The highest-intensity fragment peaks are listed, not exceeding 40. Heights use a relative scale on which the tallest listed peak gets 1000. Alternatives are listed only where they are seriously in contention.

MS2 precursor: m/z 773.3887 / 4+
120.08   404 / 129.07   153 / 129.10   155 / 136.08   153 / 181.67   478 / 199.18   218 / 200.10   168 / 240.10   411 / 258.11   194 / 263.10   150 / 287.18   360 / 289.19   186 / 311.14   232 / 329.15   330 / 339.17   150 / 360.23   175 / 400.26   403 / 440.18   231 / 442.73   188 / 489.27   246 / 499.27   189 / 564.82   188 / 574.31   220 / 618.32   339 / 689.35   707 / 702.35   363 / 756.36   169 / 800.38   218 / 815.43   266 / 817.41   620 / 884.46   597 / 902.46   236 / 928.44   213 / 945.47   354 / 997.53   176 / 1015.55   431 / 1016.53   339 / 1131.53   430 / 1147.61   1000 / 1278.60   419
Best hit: ILGM[Oxidation]GDVLSLIEQAEQVFDAQQAEEAAAK (0.90)
Mods: oxidation on M4
Calculated monoisotopic mass: 3089.5227 Da
Precursor mass error: +1.0 ppm
Matched intensity: 65%
Cleavages seen: 13 of 28
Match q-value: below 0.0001
Source protein: Signal recognition particle protein (ffh, P9WGD7)
Location: 300-328
Measured neutral mass: 3089.526 Da
Stretches of unproven order: I1-V7, I11-V17, D19-A20, A27-K29
Fragment annotation: {"Imm-F": 120.08, "y1-H2O": 129.10, "a2": 199.18, "int(QA)": 200.10, "int(EQ-H2O)": 240.10, "int(EQ)": 258.11, "int(FD)": 263.10, "y3": 289.19, "int(EQA-H2O)": 311.14, "int(EQA)": 329.15, "y4": 360.23, "y5": 489.27, "y6": 618.32, "y7": 689.35, "b7": 702.35, "y8-NH3": 800.38, "b8": 815.43, "y8": 817.41, "b9-H2O": 884.46, "b9": 902.46, "y9-NH3": 928.44, "y9": 945.47, "b10": 1015.55, "y11": 1131.53, "y12": 1278.60}

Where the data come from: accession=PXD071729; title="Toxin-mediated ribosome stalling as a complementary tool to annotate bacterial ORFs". Sample: Mycobacterium tuberculosis H37Rv. The digestion used trypsin. Instrument of acquisition: Orbitrap Eclipse.